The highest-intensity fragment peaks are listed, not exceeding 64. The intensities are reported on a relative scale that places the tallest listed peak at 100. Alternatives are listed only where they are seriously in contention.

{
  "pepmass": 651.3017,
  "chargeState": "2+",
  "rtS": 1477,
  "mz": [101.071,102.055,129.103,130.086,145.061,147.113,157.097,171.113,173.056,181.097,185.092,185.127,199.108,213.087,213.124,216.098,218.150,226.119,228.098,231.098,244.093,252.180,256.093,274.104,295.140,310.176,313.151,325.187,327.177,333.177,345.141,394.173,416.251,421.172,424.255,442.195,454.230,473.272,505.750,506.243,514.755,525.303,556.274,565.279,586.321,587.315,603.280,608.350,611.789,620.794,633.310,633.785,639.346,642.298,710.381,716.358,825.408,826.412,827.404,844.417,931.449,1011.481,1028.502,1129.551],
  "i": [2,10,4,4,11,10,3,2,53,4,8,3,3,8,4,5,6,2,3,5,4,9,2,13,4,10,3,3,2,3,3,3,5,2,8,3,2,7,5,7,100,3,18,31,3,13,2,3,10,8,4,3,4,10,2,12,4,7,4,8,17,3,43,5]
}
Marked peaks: 147.113 y1 | 218.150 y2 | 416.251 y4 | 473.272 y5 | 587.315 y6 | 716.358 y7 | 844.417 y8 | 931.449 y9 | 1028.502 y10 | 514.755 y10++ | 1129.551 y11 | 565.279 y11++ | 173.056 b1 | 274.104 b2 | 129.103 y1-H2O | 130.086 y1-NH3 | 826.412 y8-H2O | 1011.481 y10-NH3 | 505.750 y10-H2O++ | 506.243 y10-NH3++ | 556.274 y11-H2O++ | 256.093 b2-H2O | 145.061 a1 | 642.298 precursor-H2O++ | 157.097 internal PS-CO | 171.113 internal TP-CO | 181.097 internal TP-H2O | 185.092 internal PS | 199.108 internal TP | 216.098 internal SQ | 244.093 internal EN | 295.140 internal PSQ-H2O | 313.151 internal PSQ | 345.141 internal SQE | 442.195 internal PSQE | 101.071 Imm-Q | 102.055 Imm-E
First choice: [Carbamyl]-ETPSQENGPTAK
ID confidence: confident, 99%
Close rivals: nothing close
Modifications: carbamylation on the N-terminus
Calculated mass: 1300.5895 Da
Error: -0.5 ppm
Taxon: Homo sapiens

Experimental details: Origin (species): Homo sapiens. The sample: material: cells; strain: 143B.TK- and its rho0 derivative (mixed); method: SILAC labelling, Q Exactive; silac mix: rho0 cells versus parental 143B.TK- cells. Proteins were digested with trypsin. The peptide ions were fragmented by HCD.